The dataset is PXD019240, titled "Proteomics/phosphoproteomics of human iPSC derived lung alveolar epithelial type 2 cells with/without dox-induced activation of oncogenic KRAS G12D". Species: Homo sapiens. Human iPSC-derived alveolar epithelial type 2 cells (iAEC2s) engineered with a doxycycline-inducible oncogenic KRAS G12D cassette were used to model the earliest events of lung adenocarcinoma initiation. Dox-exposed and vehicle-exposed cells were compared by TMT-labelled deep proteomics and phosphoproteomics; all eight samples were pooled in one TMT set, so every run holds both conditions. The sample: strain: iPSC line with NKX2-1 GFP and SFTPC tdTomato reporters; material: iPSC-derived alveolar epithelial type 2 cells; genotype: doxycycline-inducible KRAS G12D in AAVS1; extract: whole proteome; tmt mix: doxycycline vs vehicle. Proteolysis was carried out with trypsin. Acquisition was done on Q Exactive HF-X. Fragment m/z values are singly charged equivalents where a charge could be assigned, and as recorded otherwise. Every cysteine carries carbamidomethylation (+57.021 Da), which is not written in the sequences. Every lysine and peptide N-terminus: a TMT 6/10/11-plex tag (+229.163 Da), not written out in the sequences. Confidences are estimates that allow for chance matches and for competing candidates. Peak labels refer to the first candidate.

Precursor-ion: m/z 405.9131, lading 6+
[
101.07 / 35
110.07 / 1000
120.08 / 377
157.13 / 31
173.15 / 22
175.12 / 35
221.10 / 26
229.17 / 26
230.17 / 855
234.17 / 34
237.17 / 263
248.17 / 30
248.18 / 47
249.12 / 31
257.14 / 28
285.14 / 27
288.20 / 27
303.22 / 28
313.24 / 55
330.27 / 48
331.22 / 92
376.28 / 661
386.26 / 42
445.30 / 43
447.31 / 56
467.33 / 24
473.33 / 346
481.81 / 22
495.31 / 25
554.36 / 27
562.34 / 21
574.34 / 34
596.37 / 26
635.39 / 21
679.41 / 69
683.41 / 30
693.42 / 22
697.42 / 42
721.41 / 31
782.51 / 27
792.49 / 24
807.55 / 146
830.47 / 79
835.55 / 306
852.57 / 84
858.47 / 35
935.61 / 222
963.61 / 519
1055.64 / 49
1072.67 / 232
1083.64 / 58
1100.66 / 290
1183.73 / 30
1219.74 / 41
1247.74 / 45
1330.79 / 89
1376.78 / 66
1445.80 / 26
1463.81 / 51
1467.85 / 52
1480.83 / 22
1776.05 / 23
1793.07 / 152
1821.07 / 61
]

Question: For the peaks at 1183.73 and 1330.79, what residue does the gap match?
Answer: The gap equals 147.06 and corresponds to phenylalanine (F), which has a residue mass of 147.07.

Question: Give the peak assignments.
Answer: 376.28 y1+, 473.33 y2+, 237.17 y2++, 1183.73 y6+, 1330.79 y7+, 1467.85 y8+, 331.22 b1+, 835.55 b3+, 963.61 b4+, 1100.66 b5+, 1247.74 b6+, 1376.78 b7+, 1463.81 b8+, 1821.07 b9+, 1083.64 b5-NH3+, 1445.80 b8-H2O+, 303.22 a1+, 807.55 a3+, 935.61 a4+, 1072.67 a5+, 1219.74 a6+, 1793.07 a9+, 257.14 internal-HF-CO, 285.14 internal-HF, 445.30 internal-SK, 574.34 internal-ESK, 679.41 internal-SKHP, 721.41 internal-FESK, 101.07 imm. Q, 110.07 imm. H, 120.08 imm. F, 230.17 cleaved tag

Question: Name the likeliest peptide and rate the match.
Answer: TFKQHFESKHPK - 0.99

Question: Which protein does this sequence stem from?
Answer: Zinc finger protein 706 (ZNF706, Q9Y5V0), residues 53 to 64.

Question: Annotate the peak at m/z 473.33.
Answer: The signal at m/z 473.33 corresponds to y2+, namely the last 2 residues (PK), charge 1+.